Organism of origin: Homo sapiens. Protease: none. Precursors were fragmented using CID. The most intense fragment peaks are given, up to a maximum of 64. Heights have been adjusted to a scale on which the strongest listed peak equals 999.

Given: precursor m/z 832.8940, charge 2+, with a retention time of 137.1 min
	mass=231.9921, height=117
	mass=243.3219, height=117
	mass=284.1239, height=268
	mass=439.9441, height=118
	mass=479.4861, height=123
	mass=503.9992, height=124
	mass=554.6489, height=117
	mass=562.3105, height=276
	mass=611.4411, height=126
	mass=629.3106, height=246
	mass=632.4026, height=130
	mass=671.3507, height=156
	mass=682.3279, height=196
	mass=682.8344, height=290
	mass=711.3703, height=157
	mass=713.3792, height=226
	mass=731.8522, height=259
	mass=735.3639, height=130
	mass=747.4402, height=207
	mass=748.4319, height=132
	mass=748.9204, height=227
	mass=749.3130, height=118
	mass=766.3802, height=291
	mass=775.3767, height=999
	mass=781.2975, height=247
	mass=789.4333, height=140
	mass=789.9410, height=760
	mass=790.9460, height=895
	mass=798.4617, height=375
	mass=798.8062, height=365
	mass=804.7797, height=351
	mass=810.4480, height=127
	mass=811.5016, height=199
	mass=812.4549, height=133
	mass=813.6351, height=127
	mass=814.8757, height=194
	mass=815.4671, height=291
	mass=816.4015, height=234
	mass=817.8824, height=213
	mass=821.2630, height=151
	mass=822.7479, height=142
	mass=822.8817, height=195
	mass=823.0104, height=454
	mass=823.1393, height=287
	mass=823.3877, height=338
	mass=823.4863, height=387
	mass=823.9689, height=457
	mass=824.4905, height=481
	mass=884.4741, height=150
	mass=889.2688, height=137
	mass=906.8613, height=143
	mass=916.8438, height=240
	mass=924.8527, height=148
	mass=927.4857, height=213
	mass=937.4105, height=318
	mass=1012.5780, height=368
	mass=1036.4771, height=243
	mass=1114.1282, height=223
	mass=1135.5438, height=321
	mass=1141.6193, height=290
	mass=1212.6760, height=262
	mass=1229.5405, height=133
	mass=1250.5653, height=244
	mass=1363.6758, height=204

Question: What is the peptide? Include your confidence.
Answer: DSVLDVVRKEAESCD - secure

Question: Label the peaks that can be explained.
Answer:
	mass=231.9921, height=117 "unassigned"
	mass=243.3219, height=117 "unassigned"
	mass=284.1239, height=268 "b3-H2O"
	mass=439.9441, height=118 "unassigned"
	mass=479.4861, height=123 "unassigned"
	mass=503.9992, height=124 "unassigned"
	mass=554.6489, height=117 "unassigned"
	mass=562.3105, height=276 "b10-H2O^2+"
	mass=611.4411, height=126 "unassigned"
	mass=629.3106, height=246 "b6"
	mass=632.4026, height=130 "unassigned"
	mass=671.3507, height=156 "b12^2+"
	mass=682.3279, height=196 "y12^2+"
	mass=682.8344, height=290 "y12^2+ isotope"
	mass=711.3703, height=157 "unassigned"
	mass=713.3792, height=226 "unassigned"
	mass=731.8522, height=259 "y13^2+"
	mass=735.3639, height=130 "unassigned"
	mass=747.4402, height=207 "unassigned"
	mass=748.4319, height=132 "unassigned"
	mass=748.9204, height=227 "unassigned"
	mass=749.3130, height=118 "unassigned"
	mass=766.3802, height=291 "b14^2+"
	mass=775.3767, height=999 "y14^2+"
	mass=781.2975, height=247 "y7"
	mass=789.4333, height=140 "unassigned"
	mass=789.9410, height=760 "unassigned"
	mass=790.9460, height=895 "unassigned"
	mass=798.4617, height=375 "unassigned"
	mass=798.8062, height=365 "unassigned"
	mass=804.7797, height=351 "unassigned"
	mass=810.4480, height=127 "unassigned"
	mass=811.5016, height=199 "unassigned"
	mass=812.4549, height=133 "unassigned"
	mass=813.6351, height=127 "unassigned"
	mass=814.8757, height=194 "unassigned"
	mass=815.4671, height=291 "unassigned"
	mass=816.4015, height=234 "unassigned"
	mass=817.8824, height=213 "unassigned"
	mass=821.2630, height=151 "unassigned"
	mass=822.7479, height=142 "unassigned"
	mass=822.8817, height=195 "unassigned"
	mass=823.0104, height=454 "unassigned"
	mass=823.1393, height=287 "unassigned"
	mass=823.3877, height=338 "unassigned"
	mass=823.4863, height=387 "unassigned"
	mass=823.9689, height=457 "unassigned"
	mass=824.4905, height=481 "unassigned"
	mass=884.4741, height=150 "b8"
	mass=889.2688, height=137 "unassigned"
	mass=906.8613, height=143 "unassigned"
	mass=916.8438, height=240 "unassigned"
	mass=924.8527, height=148 "unassigned"
	mass=927.4857, height=213 "unassigned"
	mass=937.4105, height=318 "y8"
	mass=1012.5780, height=368 "b9"
	mass=1036.4771, height=243 "y9"
	mass=1114.1282, height=223 "unassigned"
	mass=1135.5438, height=321 "y10"
	mass=1141.6193, height=290 "b10"
	mass=1212.6760, height=262 "b11"
	mass=1229.5405, height=133 "unassigned"
	mass=1250.5653, height=244 "y11"
	mass=1363.6758, height=204 "y12"

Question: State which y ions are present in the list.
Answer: y7, y8, y9, y10, y11, y12, y13 and y14.

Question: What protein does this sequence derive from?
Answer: Tubulin beta-4B chain (TUBB4B, P68371), residues 114 to 128 (shared; other genes: 1).